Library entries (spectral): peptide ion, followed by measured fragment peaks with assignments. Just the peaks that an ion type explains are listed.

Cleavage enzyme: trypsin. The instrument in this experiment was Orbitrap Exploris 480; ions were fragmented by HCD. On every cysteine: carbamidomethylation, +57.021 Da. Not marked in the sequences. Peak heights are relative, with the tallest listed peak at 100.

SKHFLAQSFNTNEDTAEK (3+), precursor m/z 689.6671
101.071	27	imm(Q)
102.055	17	imm(E)
110.071	18	imm(H)
120.081	91	imm(F)
129.102	48	y1-H2O
130.087	10	y1-NH3
147.113	26	y1
200.103	18	internal AQ
216.098	17	internal QS
216.134	17	b2
258.145	11	y2-H2O
262.119	9	internal FN
276.156	12	y2
285.135	11	internal HF
335.182	9	b3-H2O
347.194	12	y3
398.214	19	b7-NH3++
406.724	18	b7++
441.235	18	b8-H2O++
441.730	15	b8-NH3++
448.240	28	y4
450.242	28	b8++
500.262	16	b4
502.218	16	y9-H2O++
502.714	17	y9-NH3++
514.770	15	b9-H2O++
523.775	20	b9++
563.268	28	y5
576.248	9	y10-NH3++
580.796	27	b10++
613.349	26	b5
631.325	9	b11++
674.297	10	y6-H2O
683.306	9	y12-H2O++
683.667	15	prec-H2O+++
683.991	32	prec-NH3+++
692.311	40	y6
806.354	71	y7
812.442	27	b7
881.465	16	b8-H2O
899.476	33	b8
907.401	79	y8
1003.433	18	y9-H2O
1004.422	43	y9-NH3
1021.444	100	y9
1046.543	14	b9
1151.487	12	y10-NH3
1160.585	10	b10
1168.513	21	y10
1238.529	14	y11-NH3
1255.547	26	y11
Confidence in the match: secure